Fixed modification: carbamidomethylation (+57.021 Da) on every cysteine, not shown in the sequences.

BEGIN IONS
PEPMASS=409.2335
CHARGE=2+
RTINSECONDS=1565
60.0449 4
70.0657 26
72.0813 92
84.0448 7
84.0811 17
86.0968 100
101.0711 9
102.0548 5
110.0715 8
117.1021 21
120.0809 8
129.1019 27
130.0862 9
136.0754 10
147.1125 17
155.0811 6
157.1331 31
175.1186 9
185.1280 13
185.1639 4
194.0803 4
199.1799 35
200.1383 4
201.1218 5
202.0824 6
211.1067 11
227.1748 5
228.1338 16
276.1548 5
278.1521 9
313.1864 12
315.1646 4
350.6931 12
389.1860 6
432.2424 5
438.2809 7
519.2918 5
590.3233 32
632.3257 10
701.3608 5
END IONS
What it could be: {"VQALQMK": "99%"}
Chemical formula: C35H64N10O10S; Theoretical neutral mass: 816.4528 Da; Mass error: -0.4 ppm; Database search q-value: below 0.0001; Neutral mass: 816.452 Da
Peak assignments: 72.0813 imm(V) | 84.0448 imm(Q-NH3) | 84.0811 imm(K-NH3) | 86.0968 imm(L/I) | 101.0711 imm(Q) | 129.1019 y1-H2O | 130.0862 y1-NH3 | 147.1125 y1 | 157.1331 AL-CO internal | 185.1280 AL internal | 200.1383 a2 | 211.1067 b2-NH3 | 228.1338 b2 | 278.1521 y2 | 313.1864 QAL internal | 389.1860 y3-NH3 | 519.2918 y4 | 590.3233 y5 | 701.3608 y6-NH3

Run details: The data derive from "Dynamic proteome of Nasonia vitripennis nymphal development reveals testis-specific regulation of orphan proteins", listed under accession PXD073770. Biological source: Nasonia vitripennis. Cleavage enzyme: trypsin. Which instrument? Q Exactive HF.